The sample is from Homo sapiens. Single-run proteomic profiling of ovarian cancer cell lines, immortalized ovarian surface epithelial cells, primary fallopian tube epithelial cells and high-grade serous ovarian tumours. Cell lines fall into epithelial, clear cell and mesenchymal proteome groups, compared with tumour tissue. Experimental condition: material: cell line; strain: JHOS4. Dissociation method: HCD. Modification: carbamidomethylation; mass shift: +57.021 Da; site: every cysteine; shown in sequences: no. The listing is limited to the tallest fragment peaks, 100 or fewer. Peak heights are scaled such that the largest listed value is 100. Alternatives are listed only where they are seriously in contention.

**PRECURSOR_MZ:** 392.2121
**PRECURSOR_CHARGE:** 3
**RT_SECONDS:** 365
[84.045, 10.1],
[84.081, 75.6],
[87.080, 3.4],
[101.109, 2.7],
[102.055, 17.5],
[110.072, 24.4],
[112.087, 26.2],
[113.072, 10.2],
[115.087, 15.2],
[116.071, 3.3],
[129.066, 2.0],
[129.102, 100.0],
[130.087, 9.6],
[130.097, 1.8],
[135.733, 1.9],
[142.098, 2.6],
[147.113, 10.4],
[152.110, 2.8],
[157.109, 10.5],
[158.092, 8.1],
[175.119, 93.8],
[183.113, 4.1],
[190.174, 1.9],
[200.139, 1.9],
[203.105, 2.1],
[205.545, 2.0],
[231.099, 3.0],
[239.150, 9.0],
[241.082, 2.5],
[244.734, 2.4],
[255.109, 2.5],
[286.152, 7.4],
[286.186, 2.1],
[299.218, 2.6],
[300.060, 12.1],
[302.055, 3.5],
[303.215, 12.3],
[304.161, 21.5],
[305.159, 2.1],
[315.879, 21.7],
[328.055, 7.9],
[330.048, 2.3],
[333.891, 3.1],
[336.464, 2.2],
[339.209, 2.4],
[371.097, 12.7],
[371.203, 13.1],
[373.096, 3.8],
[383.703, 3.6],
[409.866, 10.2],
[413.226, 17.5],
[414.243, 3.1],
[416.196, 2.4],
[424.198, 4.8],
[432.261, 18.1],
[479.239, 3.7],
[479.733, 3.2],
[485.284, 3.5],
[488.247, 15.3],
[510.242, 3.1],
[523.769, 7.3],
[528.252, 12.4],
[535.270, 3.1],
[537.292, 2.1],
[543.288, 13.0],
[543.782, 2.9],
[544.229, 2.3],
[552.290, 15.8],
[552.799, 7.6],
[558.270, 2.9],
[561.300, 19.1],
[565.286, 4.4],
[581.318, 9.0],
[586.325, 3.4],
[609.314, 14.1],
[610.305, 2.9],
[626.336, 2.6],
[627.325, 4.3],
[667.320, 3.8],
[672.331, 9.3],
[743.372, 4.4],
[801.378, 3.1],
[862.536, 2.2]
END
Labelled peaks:
175.12: y(1)
84.08: immonium K-NH3
112.09: immonium R-NH3
561.30: y(4)
432.26: y(3)
102.06: immonium E
552.29: y(8)²⁺
488.25: y(7)²⁺
543.29: y(4)-H2O
303.22: y(2)
157.11: y(1)-H2O
84.05: immonium E-H2O
672.33: y(5)-H2O
158.09: y(1)-NH3
743.37: b(6)
183.11: b(2)-NH3
479.24: y(7)-H2O²⁺
485.28: b(4)
479.73: y(7)-NH3²⁺
801.38: y(6)-H2O
414.24: y(3)-H2O
543.78: y(8)-NH3²⁺
152.11: y(2)²⁺
101.11: immonium K
339.21: b(3)-NH3
286.19: y(2)-NH3
200.14: b(2)
Proposed sequence: AKREEEEKR
Posterior probability: 0.99
Modified residues: none
Calculated monoisotopic mass: 1173.6102 Da
Backbone bonds with an ion: 7 of 8
Precursor neutral mass: 1173.614 Da
Order not fixed by the main ion series: R3-E4